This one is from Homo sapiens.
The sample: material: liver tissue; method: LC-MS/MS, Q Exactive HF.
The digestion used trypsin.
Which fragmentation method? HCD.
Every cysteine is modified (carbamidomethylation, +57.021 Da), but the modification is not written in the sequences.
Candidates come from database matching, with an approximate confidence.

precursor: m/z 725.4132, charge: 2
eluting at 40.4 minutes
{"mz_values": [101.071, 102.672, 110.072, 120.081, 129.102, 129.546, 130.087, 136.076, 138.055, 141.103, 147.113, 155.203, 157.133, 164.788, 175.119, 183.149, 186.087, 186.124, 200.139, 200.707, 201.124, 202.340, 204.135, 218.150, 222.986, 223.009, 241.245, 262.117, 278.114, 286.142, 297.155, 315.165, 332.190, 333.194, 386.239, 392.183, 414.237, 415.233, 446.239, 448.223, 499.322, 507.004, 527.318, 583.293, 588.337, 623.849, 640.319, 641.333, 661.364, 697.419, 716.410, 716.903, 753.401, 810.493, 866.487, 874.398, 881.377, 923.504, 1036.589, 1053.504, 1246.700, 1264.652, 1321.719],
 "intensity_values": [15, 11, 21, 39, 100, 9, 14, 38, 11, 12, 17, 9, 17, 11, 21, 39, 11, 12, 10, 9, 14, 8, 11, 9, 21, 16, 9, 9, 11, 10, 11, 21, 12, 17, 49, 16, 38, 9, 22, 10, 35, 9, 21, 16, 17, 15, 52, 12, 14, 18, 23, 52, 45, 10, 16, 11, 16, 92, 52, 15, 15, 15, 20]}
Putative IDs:
1) KGEVLGLLGHNGAGK, probability 80%
2) KGEVIGLLGHNGAGK, probability 20%
I/L variants: identical fragment masses.
Marked peaks (best match):
110.072 imm H
129.102 y1-H2O
130.087 y1-NH3
147.113 y1
186.087 internal GAG
186.124 b2
204.135 y2
297.155 b3-H2O
315.165 b3
332.190 y4
386.239 a4
414.237 b4
446.239 y5
499.322 a5
527.318 b5
583.293 y6
588.337 b12^2
623.849 b13^2
640.319 y7
661.364 y14^2
697.419 b7
716.410 precursor-H2O^2
716.903 precursor-NH3^2
753.401 y8
810.493 b8
866.487 y9
923.504 y10
1036.589 y11
1246.700 b13
1321.719 y14